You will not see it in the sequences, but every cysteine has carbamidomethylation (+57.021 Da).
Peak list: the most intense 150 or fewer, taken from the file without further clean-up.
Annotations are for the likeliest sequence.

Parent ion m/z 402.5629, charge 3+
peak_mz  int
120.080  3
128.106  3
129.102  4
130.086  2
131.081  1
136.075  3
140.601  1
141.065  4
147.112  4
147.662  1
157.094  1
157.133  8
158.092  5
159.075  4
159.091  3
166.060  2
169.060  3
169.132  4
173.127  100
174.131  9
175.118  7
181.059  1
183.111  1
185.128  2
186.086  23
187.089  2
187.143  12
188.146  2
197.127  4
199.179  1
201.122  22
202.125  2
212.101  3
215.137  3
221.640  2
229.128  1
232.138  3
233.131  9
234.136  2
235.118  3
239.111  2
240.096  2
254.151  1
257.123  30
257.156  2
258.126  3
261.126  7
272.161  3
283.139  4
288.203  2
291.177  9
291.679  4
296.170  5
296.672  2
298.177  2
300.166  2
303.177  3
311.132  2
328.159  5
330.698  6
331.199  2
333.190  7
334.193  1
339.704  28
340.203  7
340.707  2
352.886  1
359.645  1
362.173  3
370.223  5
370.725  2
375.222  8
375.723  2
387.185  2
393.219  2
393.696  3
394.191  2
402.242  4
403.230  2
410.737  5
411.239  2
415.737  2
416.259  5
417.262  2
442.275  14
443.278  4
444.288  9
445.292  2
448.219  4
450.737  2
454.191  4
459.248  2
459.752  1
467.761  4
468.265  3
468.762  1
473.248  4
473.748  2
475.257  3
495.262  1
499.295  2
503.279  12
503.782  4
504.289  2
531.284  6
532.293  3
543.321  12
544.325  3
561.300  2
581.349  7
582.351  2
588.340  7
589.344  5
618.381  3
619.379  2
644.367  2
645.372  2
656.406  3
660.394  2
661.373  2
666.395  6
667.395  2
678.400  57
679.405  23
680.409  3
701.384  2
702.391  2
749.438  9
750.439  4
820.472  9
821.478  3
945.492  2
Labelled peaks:
175.118 → y(1)
288.203 → y(2)
444.288 → y(4)
581.349 → y(5)
291.177 → y(5)++
678.400 → y(6)
339.704 → y(6)++
749.438 → y(7)
375.222 → y(7)++
820.472 → y(8)
410.737 → y(8)++
467.761 → y(9)++
503.279 → y(10)++
201.122 → b(2)
272.161 → b(3)
158.092 → y(1)-NH3
661.373 → y(6)-NH3
459.248 → y(9)-NH3++
183.111 → b(2)-H2O
254.151 → b(3)-H2O
450.737 → b(10)-H2O++
173.127 → a(2)
157.133 → int. LA-CO
185.128 → int. LA
186.086 → int. AN
235.118 → int. PH
257.123 → int. ANA
328.159 → int. ANAA
504.289 → int. PHGVL
174.131 → a(2) 13C
187.089 → int. AN 13C
202.125 → b(2) 13C
258.126 → int. ANA 13C
291.679 → y(5)++ 13C
340.203 → y(6)++ 13C
340.707 → y(6)++ 13C2
375.723 → y(7)++ 13C
411.239 → y(8)++ 13C
445.292 → y(4) 13C
459.752 → y(9)-NH3++ 13C
468.265 → y(9)++ 13C
468.762 → y(9)++ 13C2
503.782 → y(10)++ 13C
582.351 → y(5) 13C
679.405 → y(6) 13C
680.409 → y(6) 13C2
750.439 → y(7) 13C
821.478 → y(8) 13C
Possible peptides:
* SLANAAPHGVLR (prob. 99%)
Modifications: none
Elemental formula: C52H88N18O15
Precursor error: -0.6 ppm
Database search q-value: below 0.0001
Protein: PX domain-containing protein (rskd-1, Q20821)
Residues the ladder does not order: S1-L2, G9-V10

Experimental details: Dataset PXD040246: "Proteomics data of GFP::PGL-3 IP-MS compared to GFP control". In terms of species, the sample is from Caenorhabditis elegans. The proteins had been digested by trypsin. Instrument and fragmentation method: Orbitrap Exploris 480, HCD.